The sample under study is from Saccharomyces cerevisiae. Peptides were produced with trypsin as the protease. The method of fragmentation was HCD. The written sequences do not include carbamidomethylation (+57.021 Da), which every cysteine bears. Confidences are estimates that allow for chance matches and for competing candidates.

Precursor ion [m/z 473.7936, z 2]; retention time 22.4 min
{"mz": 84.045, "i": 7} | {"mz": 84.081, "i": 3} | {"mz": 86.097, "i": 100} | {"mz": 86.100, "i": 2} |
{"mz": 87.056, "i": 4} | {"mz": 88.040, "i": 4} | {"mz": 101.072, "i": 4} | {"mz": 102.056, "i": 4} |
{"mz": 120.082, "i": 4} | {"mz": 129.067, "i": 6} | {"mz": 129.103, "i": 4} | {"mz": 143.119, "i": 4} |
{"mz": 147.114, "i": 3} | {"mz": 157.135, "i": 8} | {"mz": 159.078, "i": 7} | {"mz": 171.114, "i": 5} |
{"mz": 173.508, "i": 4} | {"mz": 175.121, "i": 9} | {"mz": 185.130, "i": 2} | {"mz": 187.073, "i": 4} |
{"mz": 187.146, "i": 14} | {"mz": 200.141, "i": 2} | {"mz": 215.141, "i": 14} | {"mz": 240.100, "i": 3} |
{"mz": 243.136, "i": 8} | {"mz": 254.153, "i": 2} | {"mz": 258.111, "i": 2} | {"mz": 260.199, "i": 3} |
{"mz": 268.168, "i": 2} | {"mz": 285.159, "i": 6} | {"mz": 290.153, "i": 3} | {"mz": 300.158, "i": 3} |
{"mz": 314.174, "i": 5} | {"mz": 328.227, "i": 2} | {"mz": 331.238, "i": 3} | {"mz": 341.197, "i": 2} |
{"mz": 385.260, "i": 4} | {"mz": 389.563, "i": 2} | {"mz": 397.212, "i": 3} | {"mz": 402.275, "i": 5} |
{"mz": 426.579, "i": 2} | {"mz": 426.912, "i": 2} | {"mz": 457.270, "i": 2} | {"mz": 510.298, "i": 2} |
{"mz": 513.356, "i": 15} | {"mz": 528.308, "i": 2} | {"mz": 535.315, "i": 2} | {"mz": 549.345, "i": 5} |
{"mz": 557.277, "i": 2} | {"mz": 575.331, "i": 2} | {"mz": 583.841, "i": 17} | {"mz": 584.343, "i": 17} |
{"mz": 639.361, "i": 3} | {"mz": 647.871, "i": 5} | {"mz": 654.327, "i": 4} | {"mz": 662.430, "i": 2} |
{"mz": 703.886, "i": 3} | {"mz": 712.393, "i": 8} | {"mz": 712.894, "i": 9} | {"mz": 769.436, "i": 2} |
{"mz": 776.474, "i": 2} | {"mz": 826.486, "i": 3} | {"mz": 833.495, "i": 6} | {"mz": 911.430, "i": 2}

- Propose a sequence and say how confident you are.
  LGNLFAALK (99%)

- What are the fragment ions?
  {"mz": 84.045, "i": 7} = none | {"mz": 84.081, "i": 3} = imm(K-NH3) | {"mz": 86.097, "i": 100} = imm(L/I) | {"mz": 86.100, "i": 2} = none |
{"mz": 87.056, "i": 4} = imm(N) | {"mz": 88.040, "i": 4} = none | {"mz": 101.072, "i": 4} = none | {"mz": 102.056, "i": 4} = none |
{"mz": 120.082, "i": 4} = imm(F) | {"mz": 129.067, "i": 6} = none | {"mz": 129.103, "i": 4} = y1-H2O | {"mz": 143.119, "i": 4} = a2 |
{"mz": 147.114, "i": 3} = y1 | {"mz": 157.135, "i": 8} = none | {"mz": 159.078, "i": 7} = none | {"mz": 171.114, "i": 5} = b2 |
{"mz": 173.508, "i": 4} = none | {"mz": 175.121, "i": 9} = none | {"mz": 185.130, "i": 2} = none | {"mz": 187.073, "i": 4} = none |
{"mz": 187.146, "i": 14} = none | {"mz": 200.141, "i": 2} = none | {"mz": 215.141, "i": 14} = none | {"mz": 240.100, "i": 3} = none |
{"mz": 243.136, "i": 8} = none | {"mz": 254.153, "i": 2} = none | {"mz": 258.111, "i": 2} = none | {"mz": 260.199, "i": 3} = y2 |
{"mz": 268.168, "i": 2} = none | {"mz": 285.159, "i": 6} = b3 | {"mz": 290.153, "i": 3} = int. FAA | {"mz": 300.158, "i": 3} = none |
{"mz": 314.174, "i": 5} = none | {"mz": 328.227, "i": 2} = none | {"mz": 331.238, "i": 3} = y3 | {"mz": 341.197, "i": 2} = none |
{"mz": 385.260, "i": 4} = none | {"mz": 389.563, "i": 2} = none | {"mz": 397.212, "i": 3} = none | {"mz": 402.275, "i": 5} = y4 |
{"mz": 426.579, "i": 2} = none | {"mz": 426.912, "i": 2} = none | {"mz": 457.270, "i": 2} = none | {"mz": 510.298, "i": 2} = none |
{"mz": 513.356, "i": 15} = none | {"mz": 528.308, "i": 2} = none | {"mz": 535.315, "i": 2} = none | {"mz": 549.345, "i": 5} = y5 |
{"mz": 557.277, "i": 2} = none | {"mz": 575.331, "i": 2} = none | {"mz": 583.841, "i": 17} = none | {"mz": 584.343, "i": 17} = none |
{"mz": 639.361, "i": 3} = none | {"mz": 647.871, "i": 5} = none | {"mz": 654.327, "i": 4} = none | {"mz": 662.430, "i": 2} = y6 |
{"mz": 703.886, "i": 3} = none | {"mz": 712.393, "i": 8} = none | {"mz": 712.894, "i": 9} = none | {"mz": 769.436, "i": 2} = none |
{"mz": 776.474, "i": 2} = y7 | {"mz": 826.486, "i": 3} = none | {"mz": 833.495, "i": 6} = y8 | {"mz": 911.430, "i": 2} = none

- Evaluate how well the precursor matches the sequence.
  m/z (calc) = 473.7897; error = +8.3 ppm.

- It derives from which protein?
  Clustered mitochondria protein 1 (CLU1, Q03690), residues 1154 to 1162.